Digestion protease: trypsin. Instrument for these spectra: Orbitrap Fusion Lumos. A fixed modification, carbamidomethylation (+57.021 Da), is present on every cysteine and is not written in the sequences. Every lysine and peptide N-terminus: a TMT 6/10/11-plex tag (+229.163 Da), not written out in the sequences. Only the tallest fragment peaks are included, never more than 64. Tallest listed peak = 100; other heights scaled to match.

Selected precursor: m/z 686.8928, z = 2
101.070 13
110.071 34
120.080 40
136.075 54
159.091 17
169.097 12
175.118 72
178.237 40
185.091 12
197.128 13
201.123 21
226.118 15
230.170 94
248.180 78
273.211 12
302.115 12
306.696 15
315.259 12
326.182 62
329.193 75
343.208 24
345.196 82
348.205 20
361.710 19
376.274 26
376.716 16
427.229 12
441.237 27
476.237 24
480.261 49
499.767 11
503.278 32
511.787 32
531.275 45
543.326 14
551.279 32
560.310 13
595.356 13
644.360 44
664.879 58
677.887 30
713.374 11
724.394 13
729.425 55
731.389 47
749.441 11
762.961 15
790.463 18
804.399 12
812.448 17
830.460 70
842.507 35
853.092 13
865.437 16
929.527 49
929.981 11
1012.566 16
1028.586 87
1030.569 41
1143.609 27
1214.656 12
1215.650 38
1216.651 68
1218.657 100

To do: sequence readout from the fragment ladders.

A neutral mass of 1371.771 Da follows from the precursor at m/z 686.8928 with charge 2+.

The y-ion series, read from the C-terminus, with a start of 19.018 (water plus a proton):
y1 175.118: +156.100 = R
y3 343.208: +168.090 = possibly A + P (order not shown)
y5 543.326: +200.118 = possibly L/I + S, or T + V (order not shown)
y 729.425: +186.099 = possibly W, or S + V (order not shown)
y 842.507: +113.082 = L/I
y 1028.586: +186.079 = W
Intact peptide (MH+) less the final y ion: 344.19 = D with the terminal +229.16

Beginning at a proton (1.007), read the b ions from the N-terminus:
b1 345.196: +344.189 = D with the terminal +229.16
b2 531.275: +186.079 = W
b3 644.360: +113.085 = L/I
b4 731.389: +87.029 = S
b5 830.460: +99.071 = V
b6 929.527: +99.067 = V
b7 1030.569: +101.042 = T
MH+ minus water minus the last b ion: 324.20 = an unread stretch

Sequence with mass gaps: DWLSVVT[168.090 Da]R. L = Leu or Ile.

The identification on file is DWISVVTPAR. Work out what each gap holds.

168.090 = PA (calculated 168.090)
The peptide's calculated mass is 1371.771 Da.

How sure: very strong, 99%
Interpreted peaks: 175.118 is y1, 343.208 is y3, 543.326 is y5, 729.425 is y7, 842.507 is y8, 1028.586 is y9, 345.196 is b1, 531.275 is b2, 644.360 is b3, 731.389 is b4, 830.460 is b5, 929.527 is b6, 1030.569 is b7, 326.182 is y3-NH3, 427.229 is y4-NH3, 713.374 is b4-H2O, 812.448 is b5-H2O, 1012.566 is b7-H2O, 503.278 is a2, 677.887 is parent-H2O 2+, 169.097 is int. PA, 201.123 is int. IS, 159.091 is imm(W), 230.170 is whole tag